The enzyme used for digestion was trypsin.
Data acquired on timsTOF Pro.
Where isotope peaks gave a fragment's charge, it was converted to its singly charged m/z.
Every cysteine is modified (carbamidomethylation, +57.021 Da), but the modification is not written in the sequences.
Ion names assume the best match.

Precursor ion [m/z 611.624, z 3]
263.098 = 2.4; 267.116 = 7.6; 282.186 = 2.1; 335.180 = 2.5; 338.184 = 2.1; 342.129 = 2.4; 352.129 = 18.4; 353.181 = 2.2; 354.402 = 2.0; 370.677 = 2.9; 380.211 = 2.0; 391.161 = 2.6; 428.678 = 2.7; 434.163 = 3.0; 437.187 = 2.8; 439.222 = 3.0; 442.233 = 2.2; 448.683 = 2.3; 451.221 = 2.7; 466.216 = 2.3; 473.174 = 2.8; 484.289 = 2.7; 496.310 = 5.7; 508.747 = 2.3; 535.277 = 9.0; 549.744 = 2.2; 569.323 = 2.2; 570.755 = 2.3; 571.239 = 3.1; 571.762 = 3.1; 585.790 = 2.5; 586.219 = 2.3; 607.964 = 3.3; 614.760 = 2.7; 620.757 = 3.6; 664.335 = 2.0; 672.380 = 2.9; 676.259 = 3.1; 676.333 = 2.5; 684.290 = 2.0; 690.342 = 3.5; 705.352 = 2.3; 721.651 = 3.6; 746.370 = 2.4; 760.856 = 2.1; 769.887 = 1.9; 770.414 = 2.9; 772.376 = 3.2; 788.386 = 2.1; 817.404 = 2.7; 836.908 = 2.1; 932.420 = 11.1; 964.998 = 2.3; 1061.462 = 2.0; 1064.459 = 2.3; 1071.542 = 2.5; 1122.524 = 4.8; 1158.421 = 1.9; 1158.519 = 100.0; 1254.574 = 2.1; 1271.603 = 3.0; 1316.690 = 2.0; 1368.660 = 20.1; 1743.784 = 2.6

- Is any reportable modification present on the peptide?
  No, none to report.

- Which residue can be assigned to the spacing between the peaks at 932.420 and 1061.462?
  The peaks are 129.042 apart, matching glutamate (E) with residue mass 129.043.

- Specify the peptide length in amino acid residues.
  15 amino acid residues.

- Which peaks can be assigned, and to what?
  y2: 338.184
y6: 817.404
y7: 932.420
y8: 1061.462
y9: 1158.519
y10: 1271.603
y11: 1368.660
y13^2: 769.887
b3: 352.129
y9-H2O^2: 570.755
y9-NH3^2: 571.239
y10-NH3: 1254.574
a2: 267.116
internal PED: 342.129

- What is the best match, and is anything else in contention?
  - YMGLPIPEDNLDHYR (0.99)

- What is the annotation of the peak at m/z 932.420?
  That peak, m/z 932.420, is y7: the last 7 residues (DNLDHYR), charge 1+.

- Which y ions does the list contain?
  y2, y6, y7, y8, y9, y10, y11 and y13.